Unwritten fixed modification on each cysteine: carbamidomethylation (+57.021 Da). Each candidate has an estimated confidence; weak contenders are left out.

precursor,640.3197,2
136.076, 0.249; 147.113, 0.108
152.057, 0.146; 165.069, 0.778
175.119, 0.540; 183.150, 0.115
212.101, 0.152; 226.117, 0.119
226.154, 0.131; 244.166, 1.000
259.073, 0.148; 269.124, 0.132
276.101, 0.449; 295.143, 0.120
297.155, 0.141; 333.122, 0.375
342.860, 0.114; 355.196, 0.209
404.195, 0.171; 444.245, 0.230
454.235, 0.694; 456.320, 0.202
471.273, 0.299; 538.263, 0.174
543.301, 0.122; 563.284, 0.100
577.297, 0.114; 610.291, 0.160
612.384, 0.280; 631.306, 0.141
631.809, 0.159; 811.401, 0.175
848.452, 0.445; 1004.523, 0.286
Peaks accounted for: 147.11 y1; 212.10 b2-CH4SO; 226.15 y2-H2O; 244.17 y2; 259.07 b2-NH3; 269.12 b3-CH4SO; 276.10 b2; 333.12 b3; 355.20 y3-H2O; 444.25 y4; 631.31 precursor-H2O++; 631.81 precursor-NH3++; 848.45 y8
Potential peptides:
1. M(ox)QGVGTFVAEPK (prob. 0.99)
Monoisotopic mass: 1278.6278 Da
Cleavages seen: 6 of 11
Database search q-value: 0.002
Taxon: Cupriavidus metallidurans
Measured neutral mass: 1278.625 Da

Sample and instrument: Organism(s): Cupriavidus metallidurans CH34. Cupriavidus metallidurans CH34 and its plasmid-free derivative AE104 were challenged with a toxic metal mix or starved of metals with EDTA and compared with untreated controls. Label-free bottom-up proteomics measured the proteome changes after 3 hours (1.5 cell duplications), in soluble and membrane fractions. Conditions of this sample: medium: Tris-buffered mineral salt medium with sodium gluconate. The protein sample was treated with trypsin for digestion. Recorded with HCD fragmentation (instrument: Orbitrap Exploris 480).